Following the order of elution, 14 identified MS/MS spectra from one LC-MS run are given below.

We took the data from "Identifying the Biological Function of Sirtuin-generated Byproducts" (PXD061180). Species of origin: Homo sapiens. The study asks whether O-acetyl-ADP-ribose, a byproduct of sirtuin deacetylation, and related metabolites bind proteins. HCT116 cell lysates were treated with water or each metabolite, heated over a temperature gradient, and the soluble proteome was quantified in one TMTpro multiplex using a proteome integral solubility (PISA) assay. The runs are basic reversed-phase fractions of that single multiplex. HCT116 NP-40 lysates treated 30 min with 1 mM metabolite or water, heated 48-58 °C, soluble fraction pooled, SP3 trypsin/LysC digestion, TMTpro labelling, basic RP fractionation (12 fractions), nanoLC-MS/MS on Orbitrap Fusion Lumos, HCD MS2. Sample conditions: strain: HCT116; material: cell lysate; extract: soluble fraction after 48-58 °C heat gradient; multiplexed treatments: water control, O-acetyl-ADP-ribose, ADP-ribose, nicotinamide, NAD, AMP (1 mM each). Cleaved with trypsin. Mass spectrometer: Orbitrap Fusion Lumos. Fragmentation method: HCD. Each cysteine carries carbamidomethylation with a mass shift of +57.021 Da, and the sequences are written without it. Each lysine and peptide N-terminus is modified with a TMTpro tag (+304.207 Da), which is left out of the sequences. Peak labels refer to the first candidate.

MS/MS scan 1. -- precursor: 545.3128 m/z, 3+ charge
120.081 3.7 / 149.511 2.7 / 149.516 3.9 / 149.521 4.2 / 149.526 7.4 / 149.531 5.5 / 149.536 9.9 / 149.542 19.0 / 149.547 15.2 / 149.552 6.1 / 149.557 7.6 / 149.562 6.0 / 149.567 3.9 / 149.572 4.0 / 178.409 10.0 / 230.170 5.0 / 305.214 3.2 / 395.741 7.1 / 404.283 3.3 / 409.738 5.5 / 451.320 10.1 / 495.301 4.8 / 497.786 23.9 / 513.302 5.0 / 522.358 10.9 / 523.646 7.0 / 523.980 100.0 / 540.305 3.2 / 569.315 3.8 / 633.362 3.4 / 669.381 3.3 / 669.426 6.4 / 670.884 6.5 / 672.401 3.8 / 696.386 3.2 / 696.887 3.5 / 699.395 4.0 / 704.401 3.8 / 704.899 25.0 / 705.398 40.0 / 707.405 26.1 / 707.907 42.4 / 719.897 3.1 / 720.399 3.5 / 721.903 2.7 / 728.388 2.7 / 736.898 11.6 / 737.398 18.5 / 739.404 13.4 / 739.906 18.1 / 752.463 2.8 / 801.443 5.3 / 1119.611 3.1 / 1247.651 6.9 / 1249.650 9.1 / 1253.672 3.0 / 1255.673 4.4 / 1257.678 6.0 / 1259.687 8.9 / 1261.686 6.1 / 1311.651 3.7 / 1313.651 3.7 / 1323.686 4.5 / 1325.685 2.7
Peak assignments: immonium F at 120.081; cleaved tag at 305.214; b1 at 404.283; b4++ at 409.738; y1 at 451.320; y2 at 522.358; parent-CH4SO+++ at 523.980; y3 at 669.426; b3-NH3 at 672.401; y4-CH4SO at 752.463; b4-NH3 at 801.443; b7-CH4SO at 1119.611
Peptide candidates:
1. VREEM(ox)FAK [highly likely]
Mass error: +0.7 ppm | Order taken from the database: R2-E4

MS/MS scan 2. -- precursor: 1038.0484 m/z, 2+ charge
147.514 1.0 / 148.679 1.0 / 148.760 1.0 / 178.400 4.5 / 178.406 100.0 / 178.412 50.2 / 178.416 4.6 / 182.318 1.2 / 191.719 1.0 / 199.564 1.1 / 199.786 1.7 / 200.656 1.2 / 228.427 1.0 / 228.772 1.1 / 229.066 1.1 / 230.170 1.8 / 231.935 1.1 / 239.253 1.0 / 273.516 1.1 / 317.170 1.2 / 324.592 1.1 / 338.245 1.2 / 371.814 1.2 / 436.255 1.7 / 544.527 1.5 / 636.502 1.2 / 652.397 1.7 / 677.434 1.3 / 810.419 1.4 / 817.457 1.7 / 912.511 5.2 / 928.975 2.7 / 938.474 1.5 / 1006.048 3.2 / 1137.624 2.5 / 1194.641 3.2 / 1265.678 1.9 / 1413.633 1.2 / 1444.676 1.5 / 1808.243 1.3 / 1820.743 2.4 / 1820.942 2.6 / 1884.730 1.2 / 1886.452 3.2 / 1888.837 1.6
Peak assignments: b1 at 436.255; y4 at 652.397; b4 at 810.419; b5-CH4SO at 817.457; y6 at 912.511; b6 at 938.474; parent-CH4SO++ at 1006.048; y8 at 1137.624; y9 at 1194.641; y10 at 1265.678
Peptide candidates:
1. MNM(ox)LAGPQPYGGSK [highly likely]
2. M(ox)NMLAGPQPYGGSK [less likely]
Too few site-determining ions to place the modification firmly.
Mass error: -0.7 ppm | Order taken from the database: N2-L4, P7-Q8, P9-Y10, G11-K14

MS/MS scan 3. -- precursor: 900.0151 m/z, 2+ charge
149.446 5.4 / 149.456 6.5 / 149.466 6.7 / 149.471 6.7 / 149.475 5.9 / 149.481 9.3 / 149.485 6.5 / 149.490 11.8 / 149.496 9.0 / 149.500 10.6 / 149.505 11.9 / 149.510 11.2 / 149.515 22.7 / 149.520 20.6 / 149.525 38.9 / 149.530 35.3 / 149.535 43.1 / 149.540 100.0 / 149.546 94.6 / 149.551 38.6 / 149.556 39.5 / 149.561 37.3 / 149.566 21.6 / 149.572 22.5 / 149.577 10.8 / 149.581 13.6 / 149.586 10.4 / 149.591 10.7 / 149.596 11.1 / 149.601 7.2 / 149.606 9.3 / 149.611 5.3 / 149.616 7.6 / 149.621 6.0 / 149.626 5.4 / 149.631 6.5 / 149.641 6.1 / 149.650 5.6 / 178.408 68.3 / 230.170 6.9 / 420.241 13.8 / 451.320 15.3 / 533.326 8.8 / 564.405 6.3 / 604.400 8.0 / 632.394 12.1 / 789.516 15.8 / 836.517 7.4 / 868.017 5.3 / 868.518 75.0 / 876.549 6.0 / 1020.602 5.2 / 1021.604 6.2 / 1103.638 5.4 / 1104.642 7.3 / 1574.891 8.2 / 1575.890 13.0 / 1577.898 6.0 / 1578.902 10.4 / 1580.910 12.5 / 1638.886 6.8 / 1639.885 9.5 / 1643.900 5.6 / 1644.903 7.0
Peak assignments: b1 at 420.241; y1 at 451.320; b2 at 533.326; y2 at 564.405; a3 at 604.400; b3 at 632.394; y4 at 789.516; parent-CH4SO++ at 868.017; y5 at 876.549; y7 at 1020.602; y7 M+1 at 1021.604; y8-CH4SO at 1103.638; y8-CH4SO M+1 at 1104.642
Peptide candidates:
1. DLVM(ox)GSSPQLK [highly likely]
Mass error: +0.0 ppm | Order taken from the database: G5-S6, P8-Q9

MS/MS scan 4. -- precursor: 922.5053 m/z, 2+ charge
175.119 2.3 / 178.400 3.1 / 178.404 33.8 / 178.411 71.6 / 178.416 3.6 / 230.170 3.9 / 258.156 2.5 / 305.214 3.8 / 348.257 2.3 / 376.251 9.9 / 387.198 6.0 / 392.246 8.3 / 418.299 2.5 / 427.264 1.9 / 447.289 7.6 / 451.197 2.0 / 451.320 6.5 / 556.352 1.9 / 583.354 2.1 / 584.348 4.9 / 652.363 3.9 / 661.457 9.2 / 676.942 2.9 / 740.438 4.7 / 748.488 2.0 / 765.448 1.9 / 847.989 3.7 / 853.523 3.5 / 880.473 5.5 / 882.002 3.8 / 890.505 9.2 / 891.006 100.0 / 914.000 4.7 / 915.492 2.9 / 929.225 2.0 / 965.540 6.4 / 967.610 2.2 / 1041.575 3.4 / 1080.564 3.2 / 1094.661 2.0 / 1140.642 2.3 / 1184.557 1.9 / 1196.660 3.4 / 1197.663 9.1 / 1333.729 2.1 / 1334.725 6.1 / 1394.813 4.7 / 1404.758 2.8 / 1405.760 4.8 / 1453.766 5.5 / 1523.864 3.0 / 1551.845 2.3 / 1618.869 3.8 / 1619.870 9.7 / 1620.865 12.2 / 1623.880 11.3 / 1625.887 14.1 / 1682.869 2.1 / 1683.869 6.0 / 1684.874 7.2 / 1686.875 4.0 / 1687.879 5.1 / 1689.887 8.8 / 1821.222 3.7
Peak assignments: y1 at 175.119; y2-CH4SO at 258.156; cleaved tag at 305.214; a1 at 348.257; b1 at 376.251; y3-CH4SO at 387.198; b2 at 447.289; y3 at 451.197; a3 at 556.352; b9++ at 583.354; b3 at 584.348; b5 at 740.438; b6 at 853.523; parent-CH4SO++ at 890.505; b8 at 1094.661; y11-CH4SO at 1196.660; y12-CH4SO at 1333.729; y13-CH4SO at 1404.758; y13-CH4SO M+1 at 1405.760
Peptide candidates:
1. AAHGVLLQALDEM(ox)R [highly likely]
Mass error: +0.8 ppm | Order taken from the database: G4-V5, L7-Q8, L10-D11, E12-M13

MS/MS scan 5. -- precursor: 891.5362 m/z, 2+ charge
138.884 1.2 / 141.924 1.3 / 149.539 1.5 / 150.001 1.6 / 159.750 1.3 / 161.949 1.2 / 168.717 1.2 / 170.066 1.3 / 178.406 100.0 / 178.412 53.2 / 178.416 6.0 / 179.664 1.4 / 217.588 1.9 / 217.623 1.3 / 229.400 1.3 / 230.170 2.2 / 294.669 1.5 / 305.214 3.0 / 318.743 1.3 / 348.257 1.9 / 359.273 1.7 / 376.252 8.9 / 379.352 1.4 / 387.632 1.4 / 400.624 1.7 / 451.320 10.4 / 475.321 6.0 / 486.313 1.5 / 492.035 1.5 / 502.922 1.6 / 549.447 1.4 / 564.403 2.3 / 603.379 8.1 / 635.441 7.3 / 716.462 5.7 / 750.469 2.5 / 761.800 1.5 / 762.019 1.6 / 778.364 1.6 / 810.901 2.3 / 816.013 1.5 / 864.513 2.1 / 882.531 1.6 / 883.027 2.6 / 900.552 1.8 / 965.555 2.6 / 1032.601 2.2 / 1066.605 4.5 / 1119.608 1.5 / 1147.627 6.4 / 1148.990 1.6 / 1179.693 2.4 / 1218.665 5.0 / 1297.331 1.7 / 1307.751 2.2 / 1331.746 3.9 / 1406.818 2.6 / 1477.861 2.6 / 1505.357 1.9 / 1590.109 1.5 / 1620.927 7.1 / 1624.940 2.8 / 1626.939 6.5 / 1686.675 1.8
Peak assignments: cleaved tag at 305.214; a1 at 348.257; b1 at 376.252; y1 at 451.320; b2 at 475.321; y2 at 564.403; b3 at 603.379; y3 at 635.441; b4 at 716.462; y4 at 750.469; y5 at 864.513; parent-H2O++ at 882.531; parent-NH3++ at 883.027; b6-H2O at 900.552; y6 at 965.555; b7 at 1032.601; y7 at 1066.605; b8 at 1147.627; y8 at 1179.693; b9 at 1218.665; y9 at 1307.751; b10 at 1331.746; y10 at 1406.818
Peptide candidates:
1. AVQLTTNDAIK [almost certain]
Mass error: +1.9 ppm | Order taken from the database: none

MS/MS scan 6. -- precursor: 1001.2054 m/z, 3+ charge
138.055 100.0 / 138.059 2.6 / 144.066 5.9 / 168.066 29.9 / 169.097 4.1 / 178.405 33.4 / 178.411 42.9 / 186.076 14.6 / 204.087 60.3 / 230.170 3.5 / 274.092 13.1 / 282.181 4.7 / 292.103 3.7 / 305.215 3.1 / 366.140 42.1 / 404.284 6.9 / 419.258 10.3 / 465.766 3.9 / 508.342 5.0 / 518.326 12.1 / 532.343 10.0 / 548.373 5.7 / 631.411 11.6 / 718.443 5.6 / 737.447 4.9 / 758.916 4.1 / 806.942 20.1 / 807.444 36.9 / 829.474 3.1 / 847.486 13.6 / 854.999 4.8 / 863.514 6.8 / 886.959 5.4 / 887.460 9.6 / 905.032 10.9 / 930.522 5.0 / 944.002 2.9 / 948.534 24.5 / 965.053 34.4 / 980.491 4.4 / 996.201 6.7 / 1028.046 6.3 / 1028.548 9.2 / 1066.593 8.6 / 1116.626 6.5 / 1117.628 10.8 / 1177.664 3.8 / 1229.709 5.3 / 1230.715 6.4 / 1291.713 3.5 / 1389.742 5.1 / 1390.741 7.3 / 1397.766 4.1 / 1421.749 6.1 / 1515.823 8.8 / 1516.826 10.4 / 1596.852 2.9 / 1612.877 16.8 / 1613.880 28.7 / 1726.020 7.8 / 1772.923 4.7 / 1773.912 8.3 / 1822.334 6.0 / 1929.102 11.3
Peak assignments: int. PAI at 282.181; cleaved tag at 305.215; b1 at 419.258; b2 at 518.326; y2 at 548.373; b3 at 631.411; b4 at 718.443; y11++ at 806.942; y11++ M+1 at 807.444; b5-H2O at 829.474; b5 at 847.486; y12++ at 886.959; y12++ M+1 at 887.460; b6-H2O at 930.522; b6 at 948.534; b8 at 1116.626; b9 at 1229.709; b9 M+1 at 1230.715; b10 at 1389.742; b10 M+1 at 1390.741; y10 at 1515.823; y10 M+1 at 1516.826; y11 at 1612.877; y11 M+1 at 1613.880
Peptide candidates:
1. NVLSETPAICPPQNTENQRPK [almost certain]
Mass error: -0.1 ppm | Order taken from the database: P7-A8, P12-R19, P20-K21

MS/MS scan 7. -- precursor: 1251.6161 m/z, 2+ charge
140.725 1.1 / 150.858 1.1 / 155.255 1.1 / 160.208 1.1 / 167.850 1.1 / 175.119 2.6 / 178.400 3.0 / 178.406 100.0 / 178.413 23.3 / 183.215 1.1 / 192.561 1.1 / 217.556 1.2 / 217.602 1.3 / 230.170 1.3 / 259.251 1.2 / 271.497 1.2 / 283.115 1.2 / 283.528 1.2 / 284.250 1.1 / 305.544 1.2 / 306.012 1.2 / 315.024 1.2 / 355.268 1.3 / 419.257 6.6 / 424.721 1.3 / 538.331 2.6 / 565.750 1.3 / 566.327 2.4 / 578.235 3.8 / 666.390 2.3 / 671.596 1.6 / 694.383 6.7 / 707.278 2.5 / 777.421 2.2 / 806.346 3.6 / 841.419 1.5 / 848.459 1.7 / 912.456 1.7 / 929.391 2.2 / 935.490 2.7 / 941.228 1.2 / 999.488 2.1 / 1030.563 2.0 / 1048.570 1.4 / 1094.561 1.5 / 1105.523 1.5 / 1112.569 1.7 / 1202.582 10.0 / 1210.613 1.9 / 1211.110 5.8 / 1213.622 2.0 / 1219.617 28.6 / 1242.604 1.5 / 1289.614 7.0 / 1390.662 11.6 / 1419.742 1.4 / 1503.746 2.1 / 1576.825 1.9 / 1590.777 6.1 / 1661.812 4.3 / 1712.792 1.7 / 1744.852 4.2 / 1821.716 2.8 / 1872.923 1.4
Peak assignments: y1 at 175.119; b1 at 419.257; a2 at 538.331; b2 at 566.327; y5 at 578.235; a3 at 666.390; b3 at 694.383; y6 at 707.278; b4-CH4SO at 777.421; y7 at 806.346; b4 at 841.419; b5-CH4SO at 848.459; b5 at 912.456; b6-CH4SO at 935.490; b6 at 999.488; b7-CH4SO at 1048.570; b7-H2O at 1094.561; y10 at 1105.523; b7 at 1112.569; y11 at 1202.582; b8 at 1213.622; parent-CH4SO++ at 1219.617; parent-H2O++ at 1242.604; y12 at 1289.614; y13 at 1390.662; y14 at 1503.746; y15 at 1590.777; y16 at 1661.812; y17-CH4SO at 1744.852
Peptide candidates:
1. NFQM(ox)ASITSPSLVVECGGER [almost certain]
Mass error: -1.5 ppm | Order taken from the database: S11-V13, C16-E19

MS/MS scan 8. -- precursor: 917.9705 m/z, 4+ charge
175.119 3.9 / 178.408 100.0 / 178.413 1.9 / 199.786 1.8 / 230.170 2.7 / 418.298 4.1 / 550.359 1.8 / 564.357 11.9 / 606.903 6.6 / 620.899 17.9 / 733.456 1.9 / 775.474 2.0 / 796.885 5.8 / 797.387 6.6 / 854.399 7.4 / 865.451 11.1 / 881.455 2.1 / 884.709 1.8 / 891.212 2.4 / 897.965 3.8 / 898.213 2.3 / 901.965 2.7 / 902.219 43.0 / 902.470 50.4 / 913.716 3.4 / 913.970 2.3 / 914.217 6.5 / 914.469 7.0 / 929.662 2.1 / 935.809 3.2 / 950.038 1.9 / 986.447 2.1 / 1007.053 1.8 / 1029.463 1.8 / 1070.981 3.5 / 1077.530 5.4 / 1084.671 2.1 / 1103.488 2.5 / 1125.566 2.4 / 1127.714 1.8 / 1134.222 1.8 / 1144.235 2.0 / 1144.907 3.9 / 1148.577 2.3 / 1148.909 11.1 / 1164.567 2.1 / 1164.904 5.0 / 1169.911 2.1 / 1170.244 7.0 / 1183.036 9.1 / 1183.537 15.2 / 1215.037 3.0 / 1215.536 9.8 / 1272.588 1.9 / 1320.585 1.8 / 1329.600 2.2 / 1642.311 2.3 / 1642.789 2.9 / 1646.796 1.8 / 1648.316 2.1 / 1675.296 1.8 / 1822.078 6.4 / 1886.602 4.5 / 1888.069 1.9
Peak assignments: y1 at 175.119; b1 at 418.298; b4++ at 564.357; b5++ at 620.899; b7++ at 733.456; y13++ at 796.885; y13++ M+1 at 797.387; y14++ at 854.399; y7 at 865.451; parent-CH4SO++++ at 901.965; parent-NH3++++ at 913.716; parent-NH3++++ M+1 at 913.970; parent-NH3++++ M+2 at 914.217; parent-NH3++++ M+3 at 914.469; y9 at 1077.530; b4 at 1127.714; y20-CH4SO++ at 1183.036; y20-CH4SO++ M+1 at 1183.537; y20++ at 1215.037
Peptide candidates:
1. LYKNIPQM(ox)SFDDTEREPDQTFSLNR [highly likely]
Mass error: +2.5 ppm | Order taken from the database: Y2-N4, P6-Q7, M8-D11, T13-E16, P17-D18, Q19-N24

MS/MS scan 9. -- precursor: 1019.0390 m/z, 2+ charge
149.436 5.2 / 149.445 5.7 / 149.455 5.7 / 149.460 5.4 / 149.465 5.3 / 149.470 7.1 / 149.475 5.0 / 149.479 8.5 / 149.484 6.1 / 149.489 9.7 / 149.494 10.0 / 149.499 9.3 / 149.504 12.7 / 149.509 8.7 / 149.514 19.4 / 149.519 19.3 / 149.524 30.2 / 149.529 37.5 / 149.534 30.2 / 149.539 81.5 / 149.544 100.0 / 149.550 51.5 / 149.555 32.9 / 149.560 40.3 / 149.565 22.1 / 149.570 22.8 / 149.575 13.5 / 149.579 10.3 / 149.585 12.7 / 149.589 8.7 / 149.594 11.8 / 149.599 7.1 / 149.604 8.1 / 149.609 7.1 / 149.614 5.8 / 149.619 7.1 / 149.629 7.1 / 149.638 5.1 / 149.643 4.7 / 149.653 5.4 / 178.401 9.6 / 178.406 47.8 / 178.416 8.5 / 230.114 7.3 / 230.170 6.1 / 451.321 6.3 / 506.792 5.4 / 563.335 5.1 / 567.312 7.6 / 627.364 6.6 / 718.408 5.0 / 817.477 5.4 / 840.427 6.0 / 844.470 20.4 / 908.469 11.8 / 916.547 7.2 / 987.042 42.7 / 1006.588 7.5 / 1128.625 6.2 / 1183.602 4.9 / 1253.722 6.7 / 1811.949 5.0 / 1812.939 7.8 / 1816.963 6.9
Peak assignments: y1 at 451.321; b2 at 567.312; b4 at 840.427; parent-CH4SO++ at 987.042; b7 at 1183.602
Peptide candidates:
1. FDLCLTEQQM(ox)K [highly likely]
Mass error: +3.3 ppm | Order taken from the database: F1-D2, L3-C4, L5-E7, Q8-M10

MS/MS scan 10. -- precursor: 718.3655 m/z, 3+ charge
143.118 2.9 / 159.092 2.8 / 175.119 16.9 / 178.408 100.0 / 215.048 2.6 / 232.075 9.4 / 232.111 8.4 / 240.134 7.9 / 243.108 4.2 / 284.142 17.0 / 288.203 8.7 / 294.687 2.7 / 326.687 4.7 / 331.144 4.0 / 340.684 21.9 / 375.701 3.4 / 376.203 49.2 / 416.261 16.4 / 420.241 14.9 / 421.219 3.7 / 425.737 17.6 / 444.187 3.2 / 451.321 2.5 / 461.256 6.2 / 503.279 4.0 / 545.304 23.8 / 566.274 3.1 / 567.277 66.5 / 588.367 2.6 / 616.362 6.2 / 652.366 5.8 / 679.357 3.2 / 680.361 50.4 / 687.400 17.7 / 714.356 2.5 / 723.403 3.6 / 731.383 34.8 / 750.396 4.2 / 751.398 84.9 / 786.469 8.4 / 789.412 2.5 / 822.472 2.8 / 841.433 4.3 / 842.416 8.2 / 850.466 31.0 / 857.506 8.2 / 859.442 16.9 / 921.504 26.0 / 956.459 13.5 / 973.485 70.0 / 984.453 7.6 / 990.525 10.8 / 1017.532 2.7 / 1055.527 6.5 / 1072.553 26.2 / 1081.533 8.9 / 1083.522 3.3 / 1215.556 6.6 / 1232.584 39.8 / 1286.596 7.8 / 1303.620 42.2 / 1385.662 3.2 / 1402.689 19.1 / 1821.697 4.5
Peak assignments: immonium W at 159.092; y1 at 175.119; int. AC at 232.075; int. NQ at 243.108; y2 at 288.203; int. VAC at 331.144; y3 at 416.261; b1 at 420.241; y6-H2O++ at 421.219; int. QWE at 444.187; b2-CH4SO at 503.279; y4 at 545.304; b2 at 567.277; b3-CH4SO at 616.362; a3 at 652.366; b3 at 680.361; b4-CH4SO at 687.400; y5-NH3 at 714.356; a4 at 723.403; y5 at 731.383; b4 at 751.398; b5-CH4SO at 786.469; a5 at 822.472; y6-H2O at 841.433; y6-NH3 at 842.416; b5 at 850.466; b6-CH4SO at 857.506; y6 at 859.442; b6 at 921.504; y7-NH3 at 956.459; y7 at 973.485; b7-CH4SO at 1017.532; y8-NH3 at 1055.527; y8 at 1072.553; b7 at 1081.533; y9-NH3 at 1215.556; y9 at 1232.584; y10-NH3 at 1286.596; y10 at 1303.620; y11-NH3 at 1385.662; y11 at 1402.689
Peptide candidates:
1. DM(ox)LAVACVNQWEQLR [almost certain]
Mass error: +0.8 ppm | Order taken from the database: none

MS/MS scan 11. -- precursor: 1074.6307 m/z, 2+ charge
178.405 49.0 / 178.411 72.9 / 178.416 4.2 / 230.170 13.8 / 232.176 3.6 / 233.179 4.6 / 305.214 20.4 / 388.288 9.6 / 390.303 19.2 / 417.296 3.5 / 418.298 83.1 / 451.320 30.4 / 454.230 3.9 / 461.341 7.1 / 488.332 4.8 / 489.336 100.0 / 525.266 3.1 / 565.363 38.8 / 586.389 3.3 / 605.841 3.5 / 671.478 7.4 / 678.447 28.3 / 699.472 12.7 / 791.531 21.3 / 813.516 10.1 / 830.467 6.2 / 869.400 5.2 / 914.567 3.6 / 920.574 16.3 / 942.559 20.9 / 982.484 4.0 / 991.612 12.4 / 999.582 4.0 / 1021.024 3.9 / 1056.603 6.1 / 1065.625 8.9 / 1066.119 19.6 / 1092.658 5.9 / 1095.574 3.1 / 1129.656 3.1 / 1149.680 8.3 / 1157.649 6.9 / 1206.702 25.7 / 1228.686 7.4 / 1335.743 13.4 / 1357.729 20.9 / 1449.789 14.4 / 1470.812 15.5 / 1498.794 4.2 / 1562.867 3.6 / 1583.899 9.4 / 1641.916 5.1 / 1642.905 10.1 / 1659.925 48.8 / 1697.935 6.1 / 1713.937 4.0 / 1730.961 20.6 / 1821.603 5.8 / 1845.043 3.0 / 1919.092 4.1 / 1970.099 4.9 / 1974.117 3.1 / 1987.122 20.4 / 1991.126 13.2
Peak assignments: cleaved tag at 305.214; a1 at 390.303; b1 at 418.298; y1 at 451.320; int. PLNE at 454.230; a2 at 461.341; b2 at 489.336; y2 at 565.363; b3 at 586.389; a4 at 671.478; y3 at 678.447; b4 at 699.472; y4 at 791.531; b5 at 813.516; y13++ at 830.467; a6 at 914.567; y5 at 920.574; b6 at 942.559; y6 at 991.612; b7 at 999.582; b8 at 1056.603; parent-H2O++ at 1065.625; parent-NH3++ at 1066.119; y7 at 1092.658; a9 at 1129.656; y8 at 1149.680; b9 at 1157.649; y9 at 1206.702; b10 at 1228.686; y10 at 1335.743; b11 at 1357.729; y11 at 1449.789; b12 at 1470.812; y12 at 1562.867; b13 at 1583.899; y13-H2O at 1641.916; y13-NH3 at 1642.905; y13 at 1659.925; b14 at 1697.935; y14-NH3 at 1713.937; y14 at 1730.961
Peptide candidates:
1. LAPLNEGGTAELLNK [almost certain]
Mass error: +1.0 ppm | Order taken from the database: none

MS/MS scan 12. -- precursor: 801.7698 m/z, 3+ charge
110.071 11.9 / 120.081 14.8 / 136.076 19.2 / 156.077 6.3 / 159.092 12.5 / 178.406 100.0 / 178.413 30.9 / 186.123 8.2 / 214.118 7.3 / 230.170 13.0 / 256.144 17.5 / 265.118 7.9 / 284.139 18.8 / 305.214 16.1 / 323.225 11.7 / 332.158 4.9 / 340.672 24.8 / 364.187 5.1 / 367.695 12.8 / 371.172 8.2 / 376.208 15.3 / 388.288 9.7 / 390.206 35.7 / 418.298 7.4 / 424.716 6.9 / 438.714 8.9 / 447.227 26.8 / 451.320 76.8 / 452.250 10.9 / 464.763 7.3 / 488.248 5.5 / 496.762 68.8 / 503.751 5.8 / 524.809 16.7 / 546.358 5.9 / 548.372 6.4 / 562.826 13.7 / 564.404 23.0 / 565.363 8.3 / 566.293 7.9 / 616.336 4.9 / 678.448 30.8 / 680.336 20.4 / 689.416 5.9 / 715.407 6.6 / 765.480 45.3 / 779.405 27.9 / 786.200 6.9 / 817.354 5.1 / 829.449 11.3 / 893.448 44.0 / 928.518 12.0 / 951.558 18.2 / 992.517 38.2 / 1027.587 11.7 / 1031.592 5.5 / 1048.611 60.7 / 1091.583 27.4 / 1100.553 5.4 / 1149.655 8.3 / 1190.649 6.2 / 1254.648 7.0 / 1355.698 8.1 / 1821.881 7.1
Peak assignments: immonium Y at 136.076; immonium W at 159.092; int. NV-CO at 186.123; int. NV at 214.118; int. PW-CO at 256.144; int. YT at 265.118; int. PW at 284.139; cleaved tag at 305.214; int. VYT at 364.187; int. PWS at 371.172; y1 at 451.320; b1 at 452.250; y6++ at 524.809; y2 at 564.404; b2 at 566.293; b3-CH4SO at 616.336; y3 at 678.448; b3 at 680.336; b4-CH4SO at 715.407; y4 at 765.480; b4 at 779.405; b5-CH4SO at 829.449; b5 at 893.448; b6-CH4SO at 928.518; y5 at 951.558; b6 at 992.517; b7-CH4SO at 1027.587; y6-NH3 at 1031.592; y6 at 1048.611; b7 at 1091.583; y7 at 1149.655; b8-CH4SO at 1190.649; b8 at 1254.648; b9 at 1355.698; b13-H2O at 1821.881
Peptide candidates:
1. M(ox)NNVNVVYTPWSNLK [almost certain]
Mass error: -1.6 ppm | Order taken from the database: none

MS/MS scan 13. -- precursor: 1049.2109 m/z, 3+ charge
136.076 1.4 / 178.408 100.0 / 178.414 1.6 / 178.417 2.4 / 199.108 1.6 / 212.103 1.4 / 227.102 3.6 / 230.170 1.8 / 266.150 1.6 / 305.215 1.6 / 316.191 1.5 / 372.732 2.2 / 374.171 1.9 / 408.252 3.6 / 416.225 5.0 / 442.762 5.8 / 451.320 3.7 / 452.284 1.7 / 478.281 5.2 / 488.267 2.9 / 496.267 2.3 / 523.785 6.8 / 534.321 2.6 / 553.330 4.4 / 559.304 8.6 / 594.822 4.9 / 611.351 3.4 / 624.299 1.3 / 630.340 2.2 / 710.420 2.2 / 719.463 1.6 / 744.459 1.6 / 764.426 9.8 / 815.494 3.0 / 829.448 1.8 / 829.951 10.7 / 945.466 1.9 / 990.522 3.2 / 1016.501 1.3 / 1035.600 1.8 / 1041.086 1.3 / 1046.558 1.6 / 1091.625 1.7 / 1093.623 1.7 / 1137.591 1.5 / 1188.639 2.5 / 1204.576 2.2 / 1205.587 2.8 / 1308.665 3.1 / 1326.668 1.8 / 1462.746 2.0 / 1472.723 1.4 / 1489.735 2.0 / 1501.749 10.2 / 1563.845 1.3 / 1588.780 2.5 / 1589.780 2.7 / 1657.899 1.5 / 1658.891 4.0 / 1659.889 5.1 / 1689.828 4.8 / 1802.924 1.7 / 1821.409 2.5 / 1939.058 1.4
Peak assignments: immonium Y at 136.076; cleaved tag at 305.215; y1 at 451.320; b1 at 452.284; b2 at 553.330; y2 at 611.351; y3 at 710.420; b4 at 764.426; y13++ at 829.448; b6 at 990.522; y7 at 1091.625; b7 at 1137.591; y13 at 1657.899
Peptide candidates:
1. FTPNPEFSTYPPAATEGPNIVCK [highly likely]
Mass error: +0.7 ppm | Order taken from the database: P3-N4, P5-E6, S8-Y10, P11-E16, G17-I20

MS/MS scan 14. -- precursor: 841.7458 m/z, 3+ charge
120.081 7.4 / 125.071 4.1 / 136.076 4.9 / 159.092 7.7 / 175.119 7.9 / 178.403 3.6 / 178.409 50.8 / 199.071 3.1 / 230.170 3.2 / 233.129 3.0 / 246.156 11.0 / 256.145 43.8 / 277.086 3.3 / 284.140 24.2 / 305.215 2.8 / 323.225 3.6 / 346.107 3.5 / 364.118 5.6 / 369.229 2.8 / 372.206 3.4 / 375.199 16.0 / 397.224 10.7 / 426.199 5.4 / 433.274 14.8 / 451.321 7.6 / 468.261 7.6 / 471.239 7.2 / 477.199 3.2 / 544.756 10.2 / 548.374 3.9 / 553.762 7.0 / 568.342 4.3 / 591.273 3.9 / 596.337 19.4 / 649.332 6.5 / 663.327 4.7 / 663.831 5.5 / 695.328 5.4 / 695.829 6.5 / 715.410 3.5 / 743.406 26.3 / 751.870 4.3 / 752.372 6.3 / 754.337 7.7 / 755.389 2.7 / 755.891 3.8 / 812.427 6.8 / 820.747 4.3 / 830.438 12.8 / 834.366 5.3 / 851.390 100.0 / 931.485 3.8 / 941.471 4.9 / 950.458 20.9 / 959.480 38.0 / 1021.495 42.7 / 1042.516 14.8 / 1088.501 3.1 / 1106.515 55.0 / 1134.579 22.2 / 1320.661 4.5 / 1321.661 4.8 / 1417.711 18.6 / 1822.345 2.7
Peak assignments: immonium F at 120.081; immonium Y at 136.076; immonium W at 159.092; y1 at 175.119; y2 at 246.156; int. PW-CO at 256.145; int. EM(ox) at 277.086; int. PW at 284.140; cleaved tag at 305.215; int. SEM(ox)-H2O at 346.107; int. SEM(ox) at 364.118; y3 at 375.199; int. PWL at 397.224; y7++ at 426.199; b1 at 433.274; int. PWLA at 468.261; int. PYTD at 477.199; a2 at 568.342; y5 at 591.273; b2 at 596.337; a3 at 715.410; b3 at 743.406; y6 at 754.337; b4-H2O at 812.427; b4 at 830.438; y7-NH3 at 834.366; y7 at 851.390; a5 at 931.485; b5-H2O at 941.471; y8 at 950.458; b5 at 959.480; y9 at 1021.495; b6-CH4SO at 1042.516; b6-H2O at 1088.501; b6 at 1106.515; y10 at 1134.579; y11 at 1320.661; y11 M+1 at 1321.661; y12 at 1417.711
Peptide candidates:
1. QYFSEM(ox)PWLAVPYTDEAR [almost certain]
Mass error: +1.7 ppm | Order taken from the database: T14-D15